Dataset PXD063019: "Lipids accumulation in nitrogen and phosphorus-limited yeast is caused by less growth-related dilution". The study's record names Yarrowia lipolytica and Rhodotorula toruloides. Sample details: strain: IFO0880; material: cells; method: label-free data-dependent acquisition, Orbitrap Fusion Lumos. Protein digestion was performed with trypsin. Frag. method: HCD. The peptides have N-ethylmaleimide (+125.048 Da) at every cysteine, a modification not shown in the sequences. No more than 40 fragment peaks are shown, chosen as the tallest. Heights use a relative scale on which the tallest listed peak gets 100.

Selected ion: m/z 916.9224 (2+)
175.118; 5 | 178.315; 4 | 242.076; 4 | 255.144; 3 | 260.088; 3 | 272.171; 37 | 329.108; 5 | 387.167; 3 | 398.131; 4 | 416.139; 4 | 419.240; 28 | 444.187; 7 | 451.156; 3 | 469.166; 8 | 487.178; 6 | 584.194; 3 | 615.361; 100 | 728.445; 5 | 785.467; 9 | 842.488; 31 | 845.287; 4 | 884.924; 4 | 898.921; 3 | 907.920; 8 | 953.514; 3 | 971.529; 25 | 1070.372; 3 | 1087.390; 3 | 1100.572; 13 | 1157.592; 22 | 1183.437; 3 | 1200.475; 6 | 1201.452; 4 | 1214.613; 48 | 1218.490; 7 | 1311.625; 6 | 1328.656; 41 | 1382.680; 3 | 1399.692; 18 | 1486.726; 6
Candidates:
* DGSSSANGGEEGGLPVFPR [secure, 99%]
Modifications: none
Theoretical neutral mass: 1831.8337 Da
Precursor error: -1.9 ppm
Bonds covered: 15 of 18
Precursor neutral mass: 1831.830 Da
Order not shown by the fragments: D1-S3, P15-V16
Annotation:
175.118	y1
272.171	y2
419.240	y3
615.361	y5
728.445	y6
785.467	y7
842.488	y8
971.529	y9
1100.572	y10
1157.592	y11
1214.613	y12
1328.656	y13
1399.692	y14
1486.726	y15
260.088	b3
1218.490	b14
255.144	y2-NH3
953.514	y9-H2O
1311.625	y13-NH3
1382.680	y14-NH3
242.076	b3-H2O
329.108	b4-H2O
416.139	b5-H2O
487.178	b6-H2O
845.287	b10-NH3
1087.390	b13-H2O
1200.475	b14-H2O
1201.452	b14-NH3
907.920	p-H2O^2